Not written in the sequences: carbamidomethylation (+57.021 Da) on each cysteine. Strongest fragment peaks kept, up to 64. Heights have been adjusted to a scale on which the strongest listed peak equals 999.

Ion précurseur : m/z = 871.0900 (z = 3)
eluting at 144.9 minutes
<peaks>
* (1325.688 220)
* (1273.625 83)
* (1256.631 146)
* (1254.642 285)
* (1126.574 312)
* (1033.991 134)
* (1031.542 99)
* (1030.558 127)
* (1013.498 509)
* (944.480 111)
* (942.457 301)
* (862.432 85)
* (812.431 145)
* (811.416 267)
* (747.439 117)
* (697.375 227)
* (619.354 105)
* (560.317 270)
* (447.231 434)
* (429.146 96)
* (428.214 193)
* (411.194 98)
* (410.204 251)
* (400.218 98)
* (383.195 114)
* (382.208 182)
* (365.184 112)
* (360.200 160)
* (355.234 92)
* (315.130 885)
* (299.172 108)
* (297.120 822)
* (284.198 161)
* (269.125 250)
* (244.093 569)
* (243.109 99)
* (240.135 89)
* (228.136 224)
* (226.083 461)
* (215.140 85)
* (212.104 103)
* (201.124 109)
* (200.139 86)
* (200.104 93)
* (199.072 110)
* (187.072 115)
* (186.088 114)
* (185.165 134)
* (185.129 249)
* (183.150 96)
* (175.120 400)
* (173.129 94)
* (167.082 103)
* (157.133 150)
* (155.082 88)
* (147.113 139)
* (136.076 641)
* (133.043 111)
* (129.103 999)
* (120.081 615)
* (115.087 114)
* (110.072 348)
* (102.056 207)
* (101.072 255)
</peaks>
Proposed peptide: ENALVQMADANQAQLAMNHLSGQR isolated at M+1
Certainty: fairly high
Mods: none | Molecular formula: C106H176N36O37S2 | Monoisotopic mass: 2609.2439 Da | Matched intensity: 63% | Bonds covered: 14 of 23 | Protein match: Polypyrimidine tract-binding protein 3 (PTBP3, O95758) | Position in protein: 396-419 | Organism: Homo sapiens
Matched peaks: 175.120 is y1; 360.200 is y3; 447.231 is y4; 560.317 is y5; 697.375 is y6; 811.416 is y7; 942.457 is y8; 1013.498 is y9; 1126.574 is y10; 1254.642 is y11; 1325.688 is y12; 244.093 is b2; 315.130 is b3; 428.214 is b4; 1033.991 is y19-NH3++; 226.083 is b2-H2O; 297.120 is b3-H2O; 410.204 is b4-H2O; 102.056 is a1; 400.218 is a4; 157.133 is AL-CO internal; 173.129 is LS-CO internal; 185.129 is AL internal; 186.088 is NA internal; 187.072 is AD internal; 200.104 is QA internal; 200.139 is VQ-CO internal; 201.124 is LS internal; 228.136 is VQ internal; 243.109 is NQ internal; 284.198 is ALV internal; 299.172 is NAL internal; 101.072 is immonium Q; 110.072 is immonium H

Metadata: The sample was sourced from Homo sapiens. Conditions of this sample: material: peripheral blood mononuclear cells; treatment: inflammatory stimulation plus dexamethasone; extract: nuclear proteins; method: Q Exactive LC-MS/MS. Digested with trypsin. The data were collected using HCD fragmentation.